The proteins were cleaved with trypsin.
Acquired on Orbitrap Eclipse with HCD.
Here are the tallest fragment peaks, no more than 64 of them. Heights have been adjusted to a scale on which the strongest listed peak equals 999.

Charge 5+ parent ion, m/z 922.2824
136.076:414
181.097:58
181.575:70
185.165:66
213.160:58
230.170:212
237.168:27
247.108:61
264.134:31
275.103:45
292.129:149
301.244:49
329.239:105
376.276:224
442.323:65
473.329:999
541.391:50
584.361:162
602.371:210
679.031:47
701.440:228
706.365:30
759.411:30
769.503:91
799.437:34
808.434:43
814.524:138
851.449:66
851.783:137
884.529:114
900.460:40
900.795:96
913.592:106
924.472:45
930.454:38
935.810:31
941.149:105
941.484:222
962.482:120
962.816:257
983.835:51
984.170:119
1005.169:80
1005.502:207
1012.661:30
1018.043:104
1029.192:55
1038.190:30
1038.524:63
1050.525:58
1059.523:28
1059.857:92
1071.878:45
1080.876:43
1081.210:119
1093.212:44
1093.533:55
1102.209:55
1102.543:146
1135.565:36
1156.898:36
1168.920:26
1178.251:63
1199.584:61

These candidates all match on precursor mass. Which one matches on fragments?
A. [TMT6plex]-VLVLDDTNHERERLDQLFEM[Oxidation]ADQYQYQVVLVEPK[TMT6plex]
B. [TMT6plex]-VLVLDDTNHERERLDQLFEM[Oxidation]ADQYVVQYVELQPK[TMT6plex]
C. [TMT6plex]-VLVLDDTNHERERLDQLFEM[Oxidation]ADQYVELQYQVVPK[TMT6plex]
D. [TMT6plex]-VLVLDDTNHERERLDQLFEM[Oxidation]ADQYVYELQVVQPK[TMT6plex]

Choose A, [TMT6plex]-VLVLDDTNHERERLDQLFEM[Oxidation]ADQYQYQVVLVEPK[TMT6plex]. Count of matched b and y ions: 23 for A, 17 for B, 19 for C and 17 for D.

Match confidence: 0.99
Fragment annotation:
376.276	y1
473.329	y2
237.168	y2++
602.371	y3
701.440	y4
814.524	y5
913.592	y6
1012.661	y7
329.239	b1
442.323	b2
541.391	b3
769.503	b5
884.529	b6
1018.043	b15++
679.031	b15+++
759.411	b17+++
808.434	b18+++
851.449	b19+++
900.460	b20+++
962.482	b22+++
1005.169	b23+++
1059.523	b24+++
1102.209	b25+++
584.361	y3-H2O
301.244	a1
185.165	int. LV-CO
213.160	int. LV
264.134	int. QY-CO
292.129	int. QY
136.076	immonium Y
230.170	tag ion
851.783	b19+++ isotope
900.795	b20+++ isotope
962.816	b22+++ isotope
1005.502	b23+++ isotope
1059.857	b24+++ isotope
1102.543	b25+++ isotope